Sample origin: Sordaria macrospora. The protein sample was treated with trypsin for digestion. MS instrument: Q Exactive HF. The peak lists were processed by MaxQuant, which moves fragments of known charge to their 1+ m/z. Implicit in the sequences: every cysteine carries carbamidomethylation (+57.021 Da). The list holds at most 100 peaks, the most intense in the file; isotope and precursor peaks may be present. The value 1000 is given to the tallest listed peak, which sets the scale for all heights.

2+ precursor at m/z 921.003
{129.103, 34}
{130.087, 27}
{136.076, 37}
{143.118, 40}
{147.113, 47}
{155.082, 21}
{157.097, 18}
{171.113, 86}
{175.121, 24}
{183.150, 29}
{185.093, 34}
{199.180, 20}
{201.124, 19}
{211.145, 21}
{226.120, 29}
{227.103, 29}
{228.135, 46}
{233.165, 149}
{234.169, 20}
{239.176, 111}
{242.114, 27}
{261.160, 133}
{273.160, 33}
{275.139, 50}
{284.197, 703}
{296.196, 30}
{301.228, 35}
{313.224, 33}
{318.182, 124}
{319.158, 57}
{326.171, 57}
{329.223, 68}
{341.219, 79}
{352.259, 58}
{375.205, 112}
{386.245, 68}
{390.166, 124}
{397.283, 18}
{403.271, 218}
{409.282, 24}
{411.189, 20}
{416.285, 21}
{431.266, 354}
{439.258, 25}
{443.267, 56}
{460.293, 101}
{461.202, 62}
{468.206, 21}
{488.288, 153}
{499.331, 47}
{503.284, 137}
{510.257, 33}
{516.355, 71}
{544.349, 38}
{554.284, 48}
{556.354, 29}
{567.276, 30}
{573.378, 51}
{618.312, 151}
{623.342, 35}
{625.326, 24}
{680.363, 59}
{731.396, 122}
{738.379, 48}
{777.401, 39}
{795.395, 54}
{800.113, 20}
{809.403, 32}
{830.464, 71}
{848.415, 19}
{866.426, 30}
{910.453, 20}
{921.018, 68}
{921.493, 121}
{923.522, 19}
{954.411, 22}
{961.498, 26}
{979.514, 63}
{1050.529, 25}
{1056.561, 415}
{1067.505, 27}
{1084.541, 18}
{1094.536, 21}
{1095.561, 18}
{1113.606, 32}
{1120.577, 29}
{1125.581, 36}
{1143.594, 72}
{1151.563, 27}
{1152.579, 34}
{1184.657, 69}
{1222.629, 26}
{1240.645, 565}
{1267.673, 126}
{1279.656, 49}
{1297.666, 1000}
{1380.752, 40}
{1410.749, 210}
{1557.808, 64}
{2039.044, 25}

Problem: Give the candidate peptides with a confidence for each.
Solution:
1. GLIFIGPSPEVIDALGDK, very high

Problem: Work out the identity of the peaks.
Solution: y1-H2O 129.103 | y1-NH3 130.087 | a2 143.118 | y1 147.113 | int(GP) 155.082 | int(PS-CO) 157.097 | b2 171.113 | int(PS) 185.093 | int(PE) 227.103 | int(IF-CO) 233.165 | int(IF-CO) iso1 234.169 | int(GPS) 242.114 | int(IF) 261.160 | b3 284.197 | int(FIG) 318.182 | int(PEV) 326.171 | a4 403.271 | int(PSPE) 411.189 | b4 431.266 | int(PEVI) 439.258 | y5 503.284 | int(PSPEV) 510.257 | a5 516.355 | b5 544.349 | int(PEVID) 554.284 | y6 618.312 | int(PSPEVI) 623.342 | y7 731.396 | y8 830.464 | y10 1056.561 | y11-H2O 1125.581 | y11 1143.594 | y12-H2O 1222.629 | y12 1240.645 | y13-H2O 1279.656 | y13 1297.666 | y14 1410.749 | y15 1557.808